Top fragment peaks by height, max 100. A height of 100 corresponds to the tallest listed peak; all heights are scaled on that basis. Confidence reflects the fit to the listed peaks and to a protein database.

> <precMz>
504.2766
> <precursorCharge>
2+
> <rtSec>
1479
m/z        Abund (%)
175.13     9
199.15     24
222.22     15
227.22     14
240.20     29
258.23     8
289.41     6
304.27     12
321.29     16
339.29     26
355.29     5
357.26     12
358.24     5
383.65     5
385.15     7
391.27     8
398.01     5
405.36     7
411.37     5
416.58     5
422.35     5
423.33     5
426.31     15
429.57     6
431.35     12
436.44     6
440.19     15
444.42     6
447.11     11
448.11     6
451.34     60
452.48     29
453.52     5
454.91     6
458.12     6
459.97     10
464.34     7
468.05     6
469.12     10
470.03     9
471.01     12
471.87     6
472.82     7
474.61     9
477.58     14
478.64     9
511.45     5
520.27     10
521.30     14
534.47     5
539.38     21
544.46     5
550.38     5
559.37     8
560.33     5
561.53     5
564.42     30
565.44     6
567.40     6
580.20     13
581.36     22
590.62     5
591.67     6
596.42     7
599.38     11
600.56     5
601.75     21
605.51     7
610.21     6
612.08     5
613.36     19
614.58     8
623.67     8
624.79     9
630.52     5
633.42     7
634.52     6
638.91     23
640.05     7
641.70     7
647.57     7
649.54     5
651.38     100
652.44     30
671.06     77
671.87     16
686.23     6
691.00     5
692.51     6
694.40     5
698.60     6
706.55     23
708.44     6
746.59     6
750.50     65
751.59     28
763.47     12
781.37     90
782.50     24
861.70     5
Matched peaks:
* 175.13 = y1
* 240.20 = b2-H2O
* 258.23 = b2
* 304.27 = y2
* 339.29 = b3-H2O
* 357.26 = b3
* 426.31 = b4-H2O
* 444.42 = b4
* 451.34 = y3
* 539.38 = b5-H2O
* 564.42 = y4
* 565.44 = y4 M+1
* 633.42 = y5-H2O
* 651.38 = y5
* 652.44 = y5 M+1
* 750.50 = y6
* 751.59 = y6 M+1
Putative IDs: {"EKVSLFER": "99%"}
Mods: none; Theoretical neutral mass: 1006.5447 Da; Precursor error: -6.0 ppm; Intensity explained: 34%; Backbone bonds with an ion: 6 of 7; Protein: Rab11 family-interacting protein 2 (RAB11FIP2, Q7L804); Protein's organism: Homo sapiens

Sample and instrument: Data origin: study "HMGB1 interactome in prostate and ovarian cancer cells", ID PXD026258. The origin of the sample is Homo sapiens. Conditions of this sample: strain: PC-3; material: cancer cells; treatment: anti-THOC5 immunoprecipitation. Digested with trypsin. Spectra were acquired by CID fragmentation; the instrument was LTQ Orbitrap Velos. Fragment m/z values are accurate only to about 0.5.